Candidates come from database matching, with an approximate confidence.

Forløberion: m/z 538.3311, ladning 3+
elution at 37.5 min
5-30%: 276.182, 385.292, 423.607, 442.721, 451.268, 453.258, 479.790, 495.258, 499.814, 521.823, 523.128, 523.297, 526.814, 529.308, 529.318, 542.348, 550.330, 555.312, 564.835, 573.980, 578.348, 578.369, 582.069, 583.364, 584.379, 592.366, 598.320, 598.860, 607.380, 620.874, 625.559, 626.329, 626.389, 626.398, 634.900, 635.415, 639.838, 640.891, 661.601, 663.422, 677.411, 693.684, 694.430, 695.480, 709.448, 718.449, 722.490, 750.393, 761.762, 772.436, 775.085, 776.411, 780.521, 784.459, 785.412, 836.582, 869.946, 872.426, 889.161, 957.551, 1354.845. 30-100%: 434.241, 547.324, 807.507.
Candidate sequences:
- TGFKIPQKGILIGIQ | 90%
Modified residues: none | Matched intensity: 22% | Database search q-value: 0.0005 | Protein: Carbamoyl-phosphate synthase [ammonia], mitochondrial (Cps1, Q8C196) | Precursor neutral mass: 1611.971 Da | Order not fixed by the main ion series: T1-K4, P6-Q7, K8-G9, I12-G13, I14-Q15
Fragment assignments: b4 434.241, b10-H2O++ 526.814, b5-H2O 529.308, b5 547.324, b11-H2O++ 583.364, b11++ 592.366, b13++ 677.411, b7 772.436, b9 957.551

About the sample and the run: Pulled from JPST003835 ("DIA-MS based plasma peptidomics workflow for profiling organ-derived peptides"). The sample is from Mus musculus. Recorded for this sample: material: liver; extract: endogenous peptide extract. The workflow contained no protease digestion step. Mass spectrometer: timsTOF HT.